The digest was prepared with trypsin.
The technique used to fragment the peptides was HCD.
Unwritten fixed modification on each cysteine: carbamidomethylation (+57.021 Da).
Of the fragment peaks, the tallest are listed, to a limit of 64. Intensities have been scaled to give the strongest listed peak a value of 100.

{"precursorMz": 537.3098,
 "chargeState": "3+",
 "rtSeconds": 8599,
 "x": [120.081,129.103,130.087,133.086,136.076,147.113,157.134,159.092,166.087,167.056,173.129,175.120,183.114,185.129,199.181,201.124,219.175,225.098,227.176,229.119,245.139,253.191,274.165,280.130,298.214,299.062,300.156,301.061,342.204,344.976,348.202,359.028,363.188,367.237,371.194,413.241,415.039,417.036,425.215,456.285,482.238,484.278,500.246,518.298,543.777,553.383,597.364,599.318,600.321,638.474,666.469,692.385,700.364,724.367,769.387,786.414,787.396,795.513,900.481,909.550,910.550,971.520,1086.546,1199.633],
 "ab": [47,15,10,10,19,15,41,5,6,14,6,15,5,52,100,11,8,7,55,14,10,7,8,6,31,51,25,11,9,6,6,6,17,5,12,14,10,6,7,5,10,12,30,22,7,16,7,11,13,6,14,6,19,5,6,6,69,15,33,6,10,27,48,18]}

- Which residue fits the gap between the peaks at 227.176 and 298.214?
  Taking the difference yields 71.038, in agreement with alanine (A), residue mass 71.037.

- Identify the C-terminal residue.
  Lysine, K.

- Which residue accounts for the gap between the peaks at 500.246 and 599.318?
  They sit 99.072 apart, and that matches valine (V) (residue mass 99.068).

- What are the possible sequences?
  1. ILALLDALSTVHSQ(+0.98)K 99%

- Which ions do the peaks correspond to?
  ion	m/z
y1	147.113
y3	363.188
y4	500.246
y5	599.318
y6	700.364
y7	787.396
y8	900.481
y9	971.520
y10	1086.546
y10++	543.777
y11	1199.633
y11++	600.321
y13++	692.385
b2	227.176
b3	298.214
y1-H2O	129.103
y1-NH3	130.087
y4-H2O	482.238
y7-H2O	769.387
a2	199.181
int LA-CO	157.134
int LS-CO	173.129
int LS-H2O	183.114
int LA	185.129
int LS	201.124
int HS	225.098
int LD	229.119
int LDA	300.156
int LLD	342.204
int ALLD	413.241
int STVH	425.215